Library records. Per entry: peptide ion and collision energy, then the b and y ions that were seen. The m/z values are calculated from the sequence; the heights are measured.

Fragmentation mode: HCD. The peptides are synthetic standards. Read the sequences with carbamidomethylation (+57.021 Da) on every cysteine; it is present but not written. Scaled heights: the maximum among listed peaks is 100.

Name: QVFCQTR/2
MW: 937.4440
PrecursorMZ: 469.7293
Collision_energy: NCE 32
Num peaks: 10
175.119 42 y1+
228.134 19 b2+
276.167 37 y2+
282.632 11 y4++
356.166 16 y5++
375.203 7 b3+
404.225 74 y3+
564.256 100 y4+
711.324 96 y5+
810.393 5 y6+

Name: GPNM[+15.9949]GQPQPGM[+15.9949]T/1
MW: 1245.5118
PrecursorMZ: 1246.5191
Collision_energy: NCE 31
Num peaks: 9
267.101 3 y2+
416.160 6 b4+
421.175 100 y4+
473.181 3 b5+
601.240 22 b6+
646.286 76 y6+
698.293 8 b7+
826.351 37 b8+
980.425 4 b10+

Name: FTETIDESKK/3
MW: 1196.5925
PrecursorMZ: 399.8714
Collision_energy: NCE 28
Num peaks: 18
147.113 22 y1+
181.624 6 y3++
246.145 4 y4++
249.123 33 b2+
275.208 9 y2+
303.658 17 y5++
360.200 12 y6++
362.240 24 y3+
378.166 6 b3+
410.724 31 y7++
475.245 31 y8++
479.214 20 b4+
491.282 38 y4+
525.769 67 y9++
606.309 100 y5+
719.393 36 y6+
820.441 74 y7+
949.484 4 y8+

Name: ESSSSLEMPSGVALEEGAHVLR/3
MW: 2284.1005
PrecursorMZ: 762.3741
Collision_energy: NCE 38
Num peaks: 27
175.119 33 y1+
217.082 18 b2+
262.669 3 y4++
288.203 14 y2+
304.114 4 b3+
326.698 4 y6++
387.271 12 y3+
391.219 4 y7++
455.741 3 y8++
512.283 6 y9++
524.330 23 y4+
547.801 6 y10++
595.367 10 y5+
625.846 6 y12++
652.389 61 y6+
669.362 5 y13++
717.889 40 y14++
781.432 54 y7+
783.409 14 y15++
910.474 74 y8+
1023.558 61 y9+
1094.595 100 y10+
1193.664 10 y11+
1250.685 19 y12+
1337.717 26 y13+
1434.770 39 y14+
1565.810 3 y15+

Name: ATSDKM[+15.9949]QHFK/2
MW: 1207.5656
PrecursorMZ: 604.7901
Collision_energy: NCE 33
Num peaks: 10
147.113 69 y1+
173.092 64 b2+
294.181 100 y2+
417.718 29 y6++
431.240 39 y3+
518.748 55 y8++
559.299 29 y4+
569.271 83 y9++
706.334 48 y5+
1036.488 47 y8+

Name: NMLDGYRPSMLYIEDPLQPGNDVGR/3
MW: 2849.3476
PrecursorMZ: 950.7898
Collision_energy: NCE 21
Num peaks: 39
175.119 4 y1+
232.140 4 y2+
246.091 5 b2+
331.209 3 y3+
357.680 9 y7++
359.175 5 b3+
421.709 4 y8++
474.202 2 b4+
526.778 33 y10++
583.260 4 b10++
584.291 10 y11++
639.802 7 b11++
648.813 5 y12++
705.355 3 y13++
714.353 100 y7+
721.334 18 b12++
777.876 13 b13++
786.886 2 y14++
842.397 19 b14++
842.411 19 y8+
843.428 3 y15++
850.388 8 b7+
899.911 19 b15++
948.437 11 b16++
955.496 5 y9+
1004.979 8 b17++
1052.548 31 y10+
1069.008 41 b18++
1117.535 2 b19++
1167.575 11 y11+
1189.084 3 y21++
1246.597 4 y22++
1278.597 10 b11+
1296.618 7 y12+
1303.139 7 y23++
1441.660 8 b12+
1554.744 6 b13+
1683.787 5 b14+
1798.814 13 b15+

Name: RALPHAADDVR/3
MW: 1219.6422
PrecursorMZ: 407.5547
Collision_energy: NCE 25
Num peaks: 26
171.118 1 b3++
175.119 8 y1+
219.645 4 b4++
228.146 2 b2+
274.187 97 y2+
288.174 97 b5++
323.693 37 b6++
341.230 39 b3+
359.211 12 b7++
389.214 8 y3+
392.191 2 y7++
416.725 16 b8++
438.282 41 b4+
440.717 3 y8++
474.238 100 b9++
497.259 1 y9++
504.241 10 y4+
523.773 1 b10++
532.778 1 y10++
575.278 34 y5+
575.341 11 b5+
646.315 51 y6+
783.374 4 y7+
880.427 1 y8+
947.469 1 b9+
1064.548 1 y10+

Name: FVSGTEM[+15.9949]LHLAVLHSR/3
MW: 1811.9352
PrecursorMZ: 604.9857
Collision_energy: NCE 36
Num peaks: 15
175.119 22 y1+
247.144 36 b2+
262.151 20 y2+
399.210 31 y3+
466.775 18 y8++
512.294 45 y4+
596.835 7 y10++
611.362 31 y5+
682.399 100 y6+
711.880 14 y12++
740.390 17 y13++
783.906 39 y14++
795.484 84 y7+
932.542 92 y8+
1045.626 35 y9+